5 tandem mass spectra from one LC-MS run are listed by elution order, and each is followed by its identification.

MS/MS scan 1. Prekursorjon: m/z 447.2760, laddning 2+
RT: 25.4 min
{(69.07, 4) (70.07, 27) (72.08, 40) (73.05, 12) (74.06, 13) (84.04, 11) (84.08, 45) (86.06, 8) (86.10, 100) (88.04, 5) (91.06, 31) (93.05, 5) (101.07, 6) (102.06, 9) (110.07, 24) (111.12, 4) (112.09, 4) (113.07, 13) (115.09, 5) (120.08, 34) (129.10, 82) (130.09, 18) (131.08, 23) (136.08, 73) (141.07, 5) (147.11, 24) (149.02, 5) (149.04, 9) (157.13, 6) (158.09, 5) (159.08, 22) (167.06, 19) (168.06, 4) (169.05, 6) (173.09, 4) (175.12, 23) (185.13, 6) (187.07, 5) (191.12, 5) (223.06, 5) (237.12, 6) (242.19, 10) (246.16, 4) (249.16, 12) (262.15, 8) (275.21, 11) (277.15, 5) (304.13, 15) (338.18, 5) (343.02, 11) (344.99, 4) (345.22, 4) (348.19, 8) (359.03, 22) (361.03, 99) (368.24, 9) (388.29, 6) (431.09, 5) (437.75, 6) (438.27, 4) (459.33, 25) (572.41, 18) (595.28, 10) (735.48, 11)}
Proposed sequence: GTYLALKK 0.99
Precursor mass error: -0.8 ppm
Identified fragments:
{(69.07, 4)[none] (70.07, 27)[none] (72.08, 40)[none] (73.05, 12)[none] (74.06, 13)[immonium T] (84.04, 11)[none] (84.08, 45)[immonium K-17] (86.06, 8)[none] (86.10, 100)[immonium L/I] (88.04, 5)[none] (91.06, 31)[none] (93.05, 5)[none] (101.07, 6)[none] (102.06, 9)[none] (110.07, 24)[none] (111.12, 4)[none] (112.09, 4)[none] (113.07, 13)[none] (115.09, 5)[none] (120.08, 34)[none] (129.10, 82)[y1-18] (130.09, 18)[y1-17] (131.08, 23)[a2] (136.08, 73)[immonium Y] (141.07, 5)[b2-18] (147.11, 24)[y1] (149.02, 5)[none] (149.04, 9)[none] (157.13, 6)[none] (158.09, 5)[none] (159.08, 22)[b2] (167.06, 19)[none] (168.06, 4)[none] (169.05, 6)[none] (173.09, 4)[none] (175.12, 23)[none] (185.13, 6)[none] (187.07, 5)[none] (191.12, 5)[none] (223.06, 5)[none] (237.12, 6)[none] (242.19, 10)[none] (246.16, 4)[none] (249.16, 12)[none] (262.15, 8)[none] (275.21, 11)[y2] (277.15, 5)[none] (304.13, 15)[b3-18] (338.18, 5)[none] (343.02, 11)[none] (344.99, 4)[none] (345.22, 4)[none] (348.19, 8)[YLA internal] (359.03, 22)[none] (361.03, 99)[none] (368.24, 9)[y6^2] (388.29, 6)[y3] (431.09, 5)[none] (437.75, 6)[none] (438.27, 4)[parent-18^2] (459.33, 25)[y4] (572.41, 18)[y5] (595.28, 10)[none] (735.48, 11)[y6]}

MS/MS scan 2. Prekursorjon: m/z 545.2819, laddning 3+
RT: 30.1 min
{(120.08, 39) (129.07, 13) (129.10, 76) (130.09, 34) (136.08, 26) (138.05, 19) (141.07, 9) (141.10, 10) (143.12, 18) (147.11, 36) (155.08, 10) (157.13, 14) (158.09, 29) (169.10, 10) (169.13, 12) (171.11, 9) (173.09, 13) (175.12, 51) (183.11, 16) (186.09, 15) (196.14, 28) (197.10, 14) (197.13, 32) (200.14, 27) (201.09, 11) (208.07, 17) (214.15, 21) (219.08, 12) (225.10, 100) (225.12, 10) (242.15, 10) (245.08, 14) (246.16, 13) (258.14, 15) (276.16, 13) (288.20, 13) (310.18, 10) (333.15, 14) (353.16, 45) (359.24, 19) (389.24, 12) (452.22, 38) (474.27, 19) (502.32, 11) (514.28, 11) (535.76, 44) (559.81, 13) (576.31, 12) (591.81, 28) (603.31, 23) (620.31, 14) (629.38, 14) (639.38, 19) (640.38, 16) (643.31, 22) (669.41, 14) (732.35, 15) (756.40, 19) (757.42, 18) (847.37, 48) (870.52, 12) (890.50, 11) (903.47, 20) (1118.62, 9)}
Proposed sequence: SHQVPAM[+15.9949]EVHLIEK 0.99
Precursor mass error: -3.4 ppm
Identified fragments:
{(120.08, 39)[none] (129.07, 13)[none] (129.10, 76)[y1-18] (130.09, 34)[y1-17] (136.08, 26)[none] (138.05, 19)[none] (141.07, 9)[none] (141.10, 10)[none] (143.12, 18)[none] (147.11, 36)[y1] (155.08, 10)[none] (157.13, 14)[none] (158.09, 29)[none] (169.10, 10)[none] (169.13, 12)[none] (171.11, 9)[none] (173.09, 13)[none] (175.12, 51)[none] (183.11, 16)[none] (186.09, 15)[none] (196.14, 28)[none] (197.10, 14)[a2] (197.13, 32)[none] (200.14, 27)[none] (201.09, 11)[none] (208.07, 17)[none] (214.15, 21)[none] (219.08, 12)[none] (225.10, 100)[b2] (225.12, 10)[none] (242.15, 10)[none] (245.08, 14)[none] (246.16, 13)[none] (258.14, 15)[y2-18] (276.16, 13)[y2] (288.20, 13)[none] (310.18, 10)[none] (333.15, 14)[none] (353.16, 45)[b3] (359.24, 19)[none] (389.24, 12)[y3] (452.22, 38)[b4] (474.27, 19)[none] (502.32, 11)[y4] (514.28, 11)[none] (535.76, 44)[none] (559.81, 13)[y10-64^2] (576.31, 12)[none] (591.81, 28)[y10^2] (603.31, 23)[none] (620.31, 14)[b6] (629.38, 14)[none] (639.38, 19)[y5] (640.38, 16)[none] (643.31, 22)[none] (669.41, 14)[none] (732.35, 15)[none] (756.40, 19)[none] (757.42, 18)[none] (847.37, 48)[none] (870.52, 12)[none] (890.50, 11)[none] (903.47, 20)[none] (1118.62, 9)[y10-64]}

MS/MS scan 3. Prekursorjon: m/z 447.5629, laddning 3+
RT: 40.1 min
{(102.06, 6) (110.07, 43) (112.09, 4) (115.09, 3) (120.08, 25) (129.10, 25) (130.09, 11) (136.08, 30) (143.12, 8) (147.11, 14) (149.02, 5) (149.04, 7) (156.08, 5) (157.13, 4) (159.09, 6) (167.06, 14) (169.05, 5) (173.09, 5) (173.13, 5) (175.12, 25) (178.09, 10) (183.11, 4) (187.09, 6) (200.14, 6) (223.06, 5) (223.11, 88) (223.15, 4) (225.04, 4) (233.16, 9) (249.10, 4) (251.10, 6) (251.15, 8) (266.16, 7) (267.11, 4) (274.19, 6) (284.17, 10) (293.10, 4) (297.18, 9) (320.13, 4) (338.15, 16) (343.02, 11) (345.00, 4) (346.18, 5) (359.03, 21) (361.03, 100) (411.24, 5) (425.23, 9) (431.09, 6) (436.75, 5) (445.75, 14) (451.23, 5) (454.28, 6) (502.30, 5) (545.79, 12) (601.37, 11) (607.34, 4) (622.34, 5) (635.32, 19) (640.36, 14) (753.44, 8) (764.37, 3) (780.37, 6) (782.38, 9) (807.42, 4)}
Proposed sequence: SYAEHLWGLHK 0.99
Precursor mass error: -0.3 ppm
Identified fragments:
{(102.06, 6)[immonium E] (110.07, 43)[immonium H] (112.09, 4)[none] (115.09, 3)[none] (120.08, 25)[none] (129.10, 25)[y1-18] (130.09, 11)[y1-17] (136.08, 30)[immonium Y] (143.12, 8)[none] (147.11, 14)[y1] (149.02, 5)[none] (149.04, 7)[none] (156.08, 5)[none] (157.13, 4)[none] (159.09, 6)[immonium W] (167.06, 14)[none] (169.05, 5)[none] (173.09, 5)[none] (173.13, 5)[none] (175.12, 25)[none] (178.09, 10)[none] (183.11, 4)[none] (187.09, 6)[none] (200.14, 6)[none] (223.06, 5)[none] (223.11, 88)[a2] (223.15, 4)[none] (225.04, 4)[none] (233.16, 9)[none] (249.10, 4)[none] (251.10, 6)[b2] (251.15, 8)[none] (266.16, 7)[y2-18] (267.11, 4)[none] (274.19, 6)[none] (284.17, 10)[y2] (293.10, 4)[none] (297.18, 9)[none] (320.13, 4)[AEH-18 internal] (338.15, 16)[AEH internal] (343.02, 11)[none] (345.00, 4)[none] (346.18, 5)[none] (359.03, 21)[none] (361.03, 100)[none] (411.24, 5)[none] (425.23, 9)[none] (431.09, 6)[none] (436.75, 5)[none] (445.75, 14)[y7^2] (451.23, 5)[AEHL internal] (454.28, 6)[y4] (502.30, 5)[none] (545.79, 12)[y9^2] (601.37, 11)[none] (607.34, 4)[none] (622.34, 5)[none] (635.32, 19)[none] (640.36, 14)[y5] (753.44, 8)[y6] (764.37, 3)[none] (780.37, 6)[none] (782.38, 9)[none] (807.42, 4)[none]}

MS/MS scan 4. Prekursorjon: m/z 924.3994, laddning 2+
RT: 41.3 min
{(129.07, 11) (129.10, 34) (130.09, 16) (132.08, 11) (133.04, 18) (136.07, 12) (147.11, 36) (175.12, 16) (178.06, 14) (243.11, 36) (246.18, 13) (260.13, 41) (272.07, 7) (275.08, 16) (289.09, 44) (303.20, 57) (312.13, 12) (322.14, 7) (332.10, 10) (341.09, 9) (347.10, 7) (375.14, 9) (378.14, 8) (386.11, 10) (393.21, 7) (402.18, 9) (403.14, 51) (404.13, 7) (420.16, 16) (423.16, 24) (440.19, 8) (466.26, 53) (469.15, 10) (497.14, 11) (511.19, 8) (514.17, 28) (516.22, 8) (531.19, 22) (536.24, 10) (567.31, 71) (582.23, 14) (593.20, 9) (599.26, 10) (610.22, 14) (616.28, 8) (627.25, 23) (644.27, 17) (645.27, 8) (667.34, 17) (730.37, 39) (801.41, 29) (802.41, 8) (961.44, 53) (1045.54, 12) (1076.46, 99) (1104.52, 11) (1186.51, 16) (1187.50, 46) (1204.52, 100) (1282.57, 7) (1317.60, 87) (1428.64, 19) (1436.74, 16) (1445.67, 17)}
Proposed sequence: AGNC[+57.0215]QLQDC[+57.0215]AYTYGVK 0.90
Precursor mass error: -7.3 ppm
Identified fragments:
{(129.07, 11)[b2] (129.10, 34)[y1-18] (130.09, 16)[y1-17] (132.08, 11)[none] (133.04, 18)[immonium C(cam)] (136.07, 12)[immonium Y] (147.11, 36)[y1] (175.12, 16)[none] (178.06, 14)[none] (243.11, 36)[b3] (246.18, 13)[y2] (260.13, 41)[none] (272.07, 7)[none] (275.08, 16)[NC[+57.0215] internal] (289.09, 44)[C[+57.0215]Q internal] (303.20, 57)[y3] (312.13, 12)[none] (322.14, 7)[TYG internal] (332.10, 10)[GNC[+57.0215] internal] (341.09, 9)[none] (347.10, 7)[DC[+57.0215]A internal] (375.14, 9)[a4] (378.14, 8)[none] (386.11, 10)[b4-17] (393.21, 7)[none] (402.18, 9)[C[+57.0215]QL internal] (403.14, 51)[b4] (404.13, 7)[none] (420.16, 16)[none] (423.16, 24)[none] (440.19, 8)[none] (466.26, 53)[y4] (469.15, 10)[none] (497.14, 11)[none] (511.19, 8)[none] (514.17, 28)[b5-17] (516.22, 8)[NC[+57.0215]QL internal] (531.19, 22)[b5] (536.24, 10)[none] (567.31, 71)[y5] (582.23, 14)[none] (593.20, 9)[none] (599.26, 10)[none] (610.22, 14)[none] (616.28, 8)[a6] (627.25, 23)[b6-17] (644.27, 17)[b6] (645.27, 8)[none] (667.34, 17)[none] (730.37, 39)[y6] (801.41, 29)[y7] (802.41, 8)[none] (961.44, 53)[y8] (1045.54, 12)[none] (1076.46, 99)[y9] (1104.52, 11)[none] (1186.51, 16)[y10-18] (1187.50, 46)[y10-17] (1204.52, 100)[y10] (1282.57, 7)[none] (1317.60, 87)[y11] (1428.64, 19)[y12-17] (1436.74, 16)[none] (1445.67, 17)[y12]}

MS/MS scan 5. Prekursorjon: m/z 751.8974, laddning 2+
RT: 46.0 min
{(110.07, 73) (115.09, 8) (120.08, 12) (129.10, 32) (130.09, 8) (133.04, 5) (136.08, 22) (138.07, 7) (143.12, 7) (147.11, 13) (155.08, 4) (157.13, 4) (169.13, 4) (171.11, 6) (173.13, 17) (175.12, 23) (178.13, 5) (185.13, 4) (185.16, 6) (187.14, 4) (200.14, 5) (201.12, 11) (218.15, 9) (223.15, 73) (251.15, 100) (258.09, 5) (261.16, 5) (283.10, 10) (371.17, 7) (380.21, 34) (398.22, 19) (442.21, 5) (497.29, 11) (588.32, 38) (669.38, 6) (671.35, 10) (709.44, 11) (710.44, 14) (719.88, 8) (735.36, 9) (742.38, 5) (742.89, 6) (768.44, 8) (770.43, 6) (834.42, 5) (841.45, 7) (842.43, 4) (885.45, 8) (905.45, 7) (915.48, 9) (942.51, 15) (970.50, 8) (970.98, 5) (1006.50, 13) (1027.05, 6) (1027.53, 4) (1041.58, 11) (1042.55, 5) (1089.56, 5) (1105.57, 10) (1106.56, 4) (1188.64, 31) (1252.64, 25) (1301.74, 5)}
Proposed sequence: HLFVTAVM[+15.9949]PC[+57.0215]IAK 0.99
Precursor mass error: +1.1 ppm
Identified fragments:
{(110.07, 73)[immonium H] (115.09, 8)[none] (120.08, 12)[immonium F] (129.10, 32)[y1-18] (130.09, 8)[y1-17] (133.04, 5)[immonium C(cam)] (136.08, 22)[none] (138.07, 7)[none] (143.12, 7)[AV-28 internal] (147.11, 13)[y1] (155.08, 4)[none] (157.13, 4)[IA-28 internal] (169.13, 4)[none] (171.11, 6)[AV internal] (173.13, 17)[none] (175.12, 23)[none] (178.13, 5)[none] (185.13, 4)[IA internal] (185.16, 6)[none] (187.14, 4)[none] (200.14, 5)[y2-18] (201.12, 11)[y2-17] (218.15, 9)[y2] (223.15, 73)[a2] (251.15, 100)[b2] (258.09, 5)[PC[+57.0215] internal] (261.16, 5)[LF internal] (283.10, 10)[none] (371.17, 7)[PC[+57.0215]I internal] (380.21, 34)[b3-18] (398.22, 19)[b3] (442.21, 5)[PC[+57.0215]IA internal] (497.29, 11)[b4] (588.32, 38)[y5] (669.38, 6)[b6] (671.35, 10)[y6-64] (709.44, 11)[none] (710.44, 14)[none] (719.88, 8)[none] (735.36, 9)[none] (742.38, 5)[none] (742.89, 6)[parent-18^2] (768.44, 8)[b7] (770.43, 6)[y7-64] (834.42, 5)[y7] (841.45, 7)[y8-64] (842.43, 4)[none] (885.45, 8)[none] (905.45, 7)[y8] (915.48, 9)[b8] (942.51, 15)[y9-64] (970.50, 8)[none] (970.98, 5)[none] (1006.50, 13)[y9] (1027.05, 6)[none] (1027.53, 4)[none] (1041.58, 11)[y10-64] (1042.55, 5)[none] (1089.56, 5)[none] (1105.57, 10)[y10] (1106.56, 4)[none] (1188.64, 31)[y11-64] (1252.64, 25)[y11] (1301.74, 5)[none]}

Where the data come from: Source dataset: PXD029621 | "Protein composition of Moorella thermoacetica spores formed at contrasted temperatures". Sample: Moorella thermoacetica ATCC 39073. Recorded for this sample: strain: ATCC 39073; material: spores; treatment: sporulation at 55 °C; medium: meat liver agar; extract: total spore protein extract. The proteins were cleaved with trypsin. The mass spectrometer used was Exactive Plus, with HCD as the fragmentation method.